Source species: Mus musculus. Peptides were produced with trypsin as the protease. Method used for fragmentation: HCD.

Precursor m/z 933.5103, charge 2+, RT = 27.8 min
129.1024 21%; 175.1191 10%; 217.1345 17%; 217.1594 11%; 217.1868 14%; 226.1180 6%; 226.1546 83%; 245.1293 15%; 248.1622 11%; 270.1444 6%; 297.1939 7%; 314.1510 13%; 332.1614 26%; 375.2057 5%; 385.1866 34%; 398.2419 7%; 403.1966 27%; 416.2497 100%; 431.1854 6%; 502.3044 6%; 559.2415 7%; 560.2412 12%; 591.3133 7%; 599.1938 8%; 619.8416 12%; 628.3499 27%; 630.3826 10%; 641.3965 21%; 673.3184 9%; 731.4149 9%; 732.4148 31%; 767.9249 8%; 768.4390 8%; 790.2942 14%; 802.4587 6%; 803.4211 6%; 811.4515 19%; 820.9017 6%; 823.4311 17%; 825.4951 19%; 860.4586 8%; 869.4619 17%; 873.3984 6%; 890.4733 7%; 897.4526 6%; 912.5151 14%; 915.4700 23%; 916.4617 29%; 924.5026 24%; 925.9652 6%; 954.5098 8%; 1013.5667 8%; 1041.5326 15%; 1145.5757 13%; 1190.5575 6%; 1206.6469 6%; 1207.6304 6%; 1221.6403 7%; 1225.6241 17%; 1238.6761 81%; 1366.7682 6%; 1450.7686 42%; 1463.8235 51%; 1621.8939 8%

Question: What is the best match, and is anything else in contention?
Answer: PFSAPKPQTSPSPKPATK, secure, 99%

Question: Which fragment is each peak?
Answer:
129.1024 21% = y1-18; 175.1191 10% = ?; 217.1345 17% = a2; 217.1594 11% = ?; 217.1868 14% = ?; 226.1180 6% = internal PQ; 226.1546 83% = internal PK; 245.1293 15% = b2; 248.1622 11% = y2; 270.1444 6% = internal PAT; 297.1939 7% = internal APK; 314.1510 13% = b3-18; 332.1614 26% = b3; 375.2057 5% = a4; 385.1866 34% = b4-18; 398.2419 7% = y4-18; 403.1966 27% = b4; 416.2497 100% = y4; 431.1854 6% = ?; 502.3044 6% = ?; 559.2415 7% = ?; 560.2412 12% = ?; 591.3133 7% = ?; 599.1938 8% = ?; 619.8416 12% = y12(2+); 628.3499 27% = b6; 630.3826 10% = ?; 641.3965 21% = y6; 673.3184 9% = ?; 731.4149 9% = ?; 732.4148 31% = y14(2+); 767.9249 8% = y15(2+); 768.4390 8% = ?; 790.2942 14% = ?; 802.4587 6% = ?; 803.4211 6% = ?; 811.4515 19% = y16(2+); 820.9017 6% = ?; 823.4311 17% = ?; 825.4951 19% = y8; 860.4586 8% = b17(2+); 869.4619 17% = ?; 873.3984 6% = ?; 890.4733 7% = ?; 897.4526 6% = ?; 912.5151 14% = y9; 915.4700 23% = ?; 916.4617 29% = ?; 924.5026 24% = precursor-18(2+); 925.9652 6% = ?; 954.5098 8% = b9; 1013.5667 8% = y10; 1041.5326 15% = b10; 1145.5757 13% = ?; 1190.5575 6% = ?; 1206.6469 6% = ?; 1207.6304 6% = ?; 1221.6403 7% = y12-17; 1225.6241 17% = b12; 1238.6761 81% = y12; 1366.7682 6% = y13; 1450.7686 42% = b14; 1463.8235 51% = y14; 1621.8939 8% = y16

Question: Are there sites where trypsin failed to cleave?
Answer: None present.

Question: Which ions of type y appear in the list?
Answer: y2, y4, y6, y8, y9, y10, y12, y13, y14, y15 and y16.

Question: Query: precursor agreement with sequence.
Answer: Using the theoretical m/z of 933.5096, one obtains an error of +0.7 ppm.